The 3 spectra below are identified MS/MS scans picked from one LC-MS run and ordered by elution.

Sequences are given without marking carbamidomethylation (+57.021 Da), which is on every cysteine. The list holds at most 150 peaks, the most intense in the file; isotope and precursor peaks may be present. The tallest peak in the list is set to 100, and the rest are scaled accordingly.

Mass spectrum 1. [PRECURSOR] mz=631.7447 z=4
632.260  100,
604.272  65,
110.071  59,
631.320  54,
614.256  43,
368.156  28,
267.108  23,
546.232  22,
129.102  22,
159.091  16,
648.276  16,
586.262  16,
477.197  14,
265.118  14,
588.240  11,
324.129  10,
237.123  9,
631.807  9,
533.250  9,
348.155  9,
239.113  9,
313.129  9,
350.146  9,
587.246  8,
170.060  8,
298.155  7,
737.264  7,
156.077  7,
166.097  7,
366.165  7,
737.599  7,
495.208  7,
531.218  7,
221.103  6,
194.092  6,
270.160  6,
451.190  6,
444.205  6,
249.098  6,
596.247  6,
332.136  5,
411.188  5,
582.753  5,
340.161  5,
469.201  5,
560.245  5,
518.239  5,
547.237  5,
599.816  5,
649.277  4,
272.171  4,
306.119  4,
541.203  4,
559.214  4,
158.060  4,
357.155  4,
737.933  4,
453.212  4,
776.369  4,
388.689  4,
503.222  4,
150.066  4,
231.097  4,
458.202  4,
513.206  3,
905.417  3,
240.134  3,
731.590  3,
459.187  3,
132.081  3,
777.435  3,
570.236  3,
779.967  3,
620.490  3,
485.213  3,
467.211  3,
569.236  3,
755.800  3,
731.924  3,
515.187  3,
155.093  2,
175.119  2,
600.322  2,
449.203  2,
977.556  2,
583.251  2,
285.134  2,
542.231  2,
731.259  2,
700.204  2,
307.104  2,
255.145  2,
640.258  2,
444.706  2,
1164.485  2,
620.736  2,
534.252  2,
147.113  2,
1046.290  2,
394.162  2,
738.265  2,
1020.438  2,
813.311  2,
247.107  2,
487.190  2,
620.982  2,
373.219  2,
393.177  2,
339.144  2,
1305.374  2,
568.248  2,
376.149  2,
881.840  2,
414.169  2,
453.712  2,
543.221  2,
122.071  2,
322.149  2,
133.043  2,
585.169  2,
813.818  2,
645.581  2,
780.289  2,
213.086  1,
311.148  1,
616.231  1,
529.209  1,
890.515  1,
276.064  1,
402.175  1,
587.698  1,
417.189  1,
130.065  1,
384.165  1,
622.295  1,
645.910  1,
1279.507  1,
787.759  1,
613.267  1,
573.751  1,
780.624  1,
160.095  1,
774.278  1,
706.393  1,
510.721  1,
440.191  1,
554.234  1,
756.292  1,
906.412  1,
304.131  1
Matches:
- WKCDGDHDCADGSDEKDCTPR (very strong)
Molecular formula: C98H146N32O41S3
Mass error: +0.5 ppm
What each peak is: 110.071 is immonium H | 133.043 is immonium C(cam) | 159.091 is immonium W | 160.095 is immonium W+i | 175.119 is y1 | 255.145 is y2-NH3 | 272.171 is y2 | 298.155 is b2-NH3 | 324.129 is b5^2 | 373.219 is y3 | 388.689 is y6^2 | 444.205 is y7-H2O^2 | 444.706 is y7-H2O^2+i | 453.212 is y7^2 | 453.712 is y7^2+i | 510.721 is y8^2 | 533.250 is y4 | 534.252 is y4+i | 554.234 is y9^2 | 573.751 is y10-H2O^2 | 582.753 is y10^2 | 583.251 is y10^2+i | 587.698 is b9^2 | 640.258 is y11^2 | 645.581 is y17^3 | 645.910 is y17^3+i | 648.276 is y5 | 649.277 is y5+i | 737.264 is y19^3 | 737.599 is y19^3+i | 737.933 is y19^3+2i | 738.265 is y19^3+3i | 755.800 is y13^2 | 776.369 is y6 | 779.967 is y20^3 | 813.311 is y14^2 | 813.818 is y14^2+i | 881.840 is y15^2 | 905.417 is y7 | 1020.438 is y8 | 1164.485 is y10 | 1279.507 is y11

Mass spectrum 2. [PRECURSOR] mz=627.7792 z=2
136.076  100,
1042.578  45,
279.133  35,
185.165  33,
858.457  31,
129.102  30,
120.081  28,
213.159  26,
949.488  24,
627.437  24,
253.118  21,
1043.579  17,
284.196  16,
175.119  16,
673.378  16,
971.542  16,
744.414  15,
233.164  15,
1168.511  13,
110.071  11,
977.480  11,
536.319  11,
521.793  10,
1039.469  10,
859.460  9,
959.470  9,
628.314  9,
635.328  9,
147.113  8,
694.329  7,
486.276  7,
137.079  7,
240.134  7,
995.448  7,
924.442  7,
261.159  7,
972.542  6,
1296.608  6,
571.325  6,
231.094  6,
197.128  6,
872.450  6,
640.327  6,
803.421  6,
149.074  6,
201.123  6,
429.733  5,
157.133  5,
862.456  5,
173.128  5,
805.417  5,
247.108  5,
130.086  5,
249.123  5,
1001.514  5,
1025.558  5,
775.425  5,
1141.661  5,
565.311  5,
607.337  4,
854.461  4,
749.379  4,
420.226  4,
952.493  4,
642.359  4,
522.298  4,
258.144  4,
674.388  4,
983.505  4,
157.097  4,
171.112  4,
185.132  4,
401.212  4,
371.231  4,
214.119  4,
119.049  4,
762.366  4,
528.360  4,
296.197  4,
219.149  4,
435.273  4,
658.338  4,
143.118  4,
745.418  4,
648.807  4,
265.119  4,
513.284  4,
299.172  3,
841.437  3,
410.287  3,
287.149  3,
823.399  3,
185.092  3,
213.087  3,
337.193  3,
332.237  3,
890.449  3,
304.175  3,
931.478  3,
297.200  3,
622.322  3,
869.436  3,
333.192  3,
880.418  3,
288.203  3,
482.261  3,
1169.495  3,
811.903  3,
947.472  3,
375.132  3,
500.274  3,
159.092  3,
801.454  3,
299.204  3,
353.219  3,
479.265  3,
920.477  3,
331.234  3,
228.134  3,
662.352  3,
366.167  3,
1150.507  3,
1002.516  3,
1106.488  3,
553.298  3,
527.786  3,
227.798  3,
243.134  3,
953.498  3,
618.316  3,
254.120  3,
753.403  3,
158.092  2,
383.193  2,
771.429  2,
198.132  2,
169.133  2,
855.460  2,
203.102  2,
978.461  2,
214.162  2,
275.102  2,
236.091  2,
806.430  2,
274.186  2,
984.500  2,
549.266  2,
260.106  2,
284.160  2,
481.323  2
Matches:
- MQDMSLESWK (strong)
Molecular formula: C53H83N13O18S2
Mass error: +1.4 ppm
What each peak is: 129.102 is y1-H2O | 130.086 is y1-NH3 | 147.113 is y1 | 159.092 is immonium W | 260.106 is b2 | 333.192 is y2 | 375.132 is b3 | 420.226 is y3 | 549.266 is y4 | 662.352 is y5 | 749.379 is y6 | 880.418 is y7 | 995.448 is y8 | 1106.488 is y9-NH3
Looks chimeric with: IVALNAHTFLR [z=2] - 175.119 is y1 | 213.159 is b2 | 284.196 is b3 | 288.203 is y2 | 435.273 is y3 | 536.319 is y4 | 673.378 is y5 | 744.414 is y6 | 858.457 is y7 | 971.542 is y8 | 1042.578 is y9

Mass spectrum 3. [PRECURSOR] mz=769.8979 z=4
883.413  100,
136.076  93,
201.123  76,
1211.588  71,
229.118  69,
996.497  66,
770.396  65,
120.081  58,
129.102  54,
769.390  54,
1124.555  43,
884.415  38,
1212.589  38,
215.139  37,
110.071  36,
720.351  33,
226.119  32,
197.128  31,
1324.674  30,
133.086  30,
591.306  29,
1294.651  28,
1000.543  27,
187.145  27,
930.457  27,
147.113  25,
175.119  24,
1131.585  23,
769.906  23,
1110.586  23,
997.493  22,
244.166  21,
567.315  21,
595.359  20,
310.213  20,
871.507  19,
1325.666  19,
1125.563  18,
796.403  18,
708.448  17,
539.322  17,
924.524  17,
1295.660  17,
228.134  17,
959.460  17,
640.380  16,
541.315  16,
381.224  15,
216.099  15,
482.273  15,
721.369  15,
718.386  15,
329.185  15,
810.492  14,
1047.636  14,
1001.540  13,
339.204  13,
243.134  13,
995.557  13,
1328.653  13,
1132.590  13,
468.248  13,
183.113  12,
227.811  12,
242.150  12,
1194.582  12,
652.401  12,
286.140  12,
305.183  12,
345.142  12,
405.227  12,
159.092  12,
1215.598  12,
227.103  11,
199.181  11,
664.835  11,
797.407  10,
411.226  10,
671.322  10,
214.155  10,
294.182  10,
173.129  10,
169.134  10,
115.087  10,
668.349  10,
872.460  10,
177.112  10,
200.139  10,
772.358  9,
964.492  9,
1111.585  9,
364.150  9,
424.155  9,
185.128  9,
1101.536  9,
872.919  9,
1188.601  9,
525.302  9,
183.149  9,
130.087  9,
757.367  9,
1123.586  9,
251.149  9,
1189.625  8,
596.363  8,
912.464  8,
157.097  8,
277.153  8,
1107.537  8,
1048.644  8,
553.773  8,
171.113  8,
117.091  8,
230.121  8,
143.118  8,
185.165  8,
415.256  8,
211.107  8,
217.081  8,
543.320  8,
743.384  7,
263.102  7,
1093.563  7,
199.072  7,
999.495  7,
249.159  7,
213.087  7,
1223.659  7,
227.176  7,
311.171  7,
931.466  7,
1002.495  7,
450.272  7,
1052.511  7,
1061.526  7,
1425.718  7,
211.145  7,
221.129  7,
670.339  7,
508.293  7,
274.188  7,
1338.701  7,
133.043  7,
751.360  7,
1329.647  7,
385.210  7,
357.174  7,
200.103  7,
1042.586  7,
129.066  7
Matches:
- VEINDTCSVKPELALLYMEYLLTHPK (strong)
Molecular formula: C139H222N32O42S2
Mass error: -1.2 ppm
What each peak is: 110.071 is immonium H | 129.102 is y1-H2O | 130.087 is y1-NH3 | 133.043 is immonium C(cam) | 136.076 is immonium Y | 147.113 is y1 | 201.123 is a2 | 211.107 is b2-H2O | 229.118 is b2 | 230.121 is b2+i | 244.166 is y2 | 381.224 is y3 | 411.226 is PELA internal | 424.155 is YME internal | 482.273 is y4 | 595.359 is y5 | 596.363 is y5+i | 708.448 is y6 | 871.507 is y7 | 912.464 is y23^3 | 964.492 is b17-H2O^2 | 1000.543 is y8 | 1001.540 is y8+i | 1131.585 is y9 | 1132.590 is y9+i | 1294.651 is y10 | 1295.660 is y10+i
Looks chimeric with: GVPQIEVTFDIDANGIVHVSAK [z=3] - 157.097 is b2 | 305.183 is y3 | 640.380 is y6 | 924.524 is y9 | 995.557 is y10 | 1110.586 is y11 | 1338.701 is y13

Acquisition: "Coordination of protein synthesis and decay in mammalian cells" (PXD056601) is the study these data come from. The sample material stems from Mus musculus. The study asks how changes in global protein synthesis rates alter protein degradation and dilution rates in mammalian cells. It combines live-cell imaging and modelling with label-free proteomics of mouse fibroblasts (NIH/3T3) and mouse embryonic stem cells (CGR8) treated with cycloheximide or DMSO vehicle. FASP digestion (TCEP reduction, iodoacetamide alkylation, trypsin/LysC), C18 StageTip desalting; nanoLC on 50 cm C18 column, 150 min gradient, Orbitrap Exploris 480, data-dependent HCD acquisition, label-free quantification. Cleaved with trypsin. Precursors were fragmented using HCD; instrument: Orbitrap Exploris 480.